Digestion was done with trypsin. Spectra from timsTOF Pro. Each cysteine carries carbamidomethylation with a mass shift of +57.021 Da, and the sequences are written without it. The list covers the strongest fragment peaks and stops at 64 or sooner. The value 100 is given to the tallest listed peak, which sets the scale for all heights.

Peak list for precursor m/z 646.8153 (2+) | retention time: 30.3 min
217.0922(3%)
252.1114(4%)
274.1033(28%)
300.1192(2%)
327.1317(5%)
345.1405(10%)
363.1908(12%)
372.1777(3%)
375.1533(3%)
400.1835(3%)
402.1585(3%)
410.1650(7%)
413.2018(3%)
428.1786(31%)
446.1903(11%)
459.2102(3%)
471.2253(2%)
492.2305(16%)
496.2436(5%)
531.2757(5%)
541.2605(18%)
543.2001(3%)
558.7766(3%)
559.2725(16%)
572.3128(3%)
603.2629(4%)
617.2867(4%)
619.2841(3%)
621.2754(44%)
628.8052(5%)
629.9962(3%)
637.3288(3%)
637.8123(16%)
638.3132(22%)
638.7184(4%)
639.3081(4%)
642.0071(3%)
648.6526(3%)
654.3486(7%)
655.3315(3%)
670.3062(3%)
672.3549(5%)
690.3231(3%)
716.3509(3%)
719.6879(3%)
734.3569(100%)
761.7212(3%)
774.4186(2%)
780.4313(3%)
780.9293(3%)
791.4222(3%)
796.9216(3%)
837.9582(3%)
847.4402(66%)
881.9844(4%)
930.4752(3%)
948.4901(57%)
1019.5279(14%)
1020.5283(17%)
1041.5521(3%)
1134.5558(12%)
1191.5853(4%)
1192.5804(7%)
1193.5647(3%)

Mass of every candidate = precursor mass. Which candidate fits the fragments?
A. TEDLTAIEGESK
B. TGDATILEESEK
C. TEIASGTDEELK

Choice B (TGDATILEESEK). Matched ions (b and y): 3 for A, 14 for B and 3 for C.

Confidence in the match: 99%
Labelled peaks: {"274.1033": "b3+", "327.1317": "b4-H2O+", "345.1405": "b4+", "363.1908": "y3+", "372.1777": "int LEE", "428.1786": "b5-H2O+", "446.1903": "b5+", "459.2102": "int LEES", "492.2305": "y4+", "531.2757": "a6+", "541.2605": "b6-H2O+", "558.7766": "y10-H2O++", "559.2725": "b6+", "603.2629": "y5-H2O+", "621.2754": "y5+", "637.8123": "precursor-H2O++", "638.3132": "precursor-H2O++ iso1", "654.3486": "b7-H2O+", "672.3549": "b7+", "716.3509": "y6-H2O+", "734.3569": "y6+", "847.4402": "y7+", "930.4752": "y8-H2O+", "948.4901": "y8+", "1019.5279": "y9+", "1020.5283": "y9+ iso1", "1134.5558": "y10+", "1191.5853": "y11+"}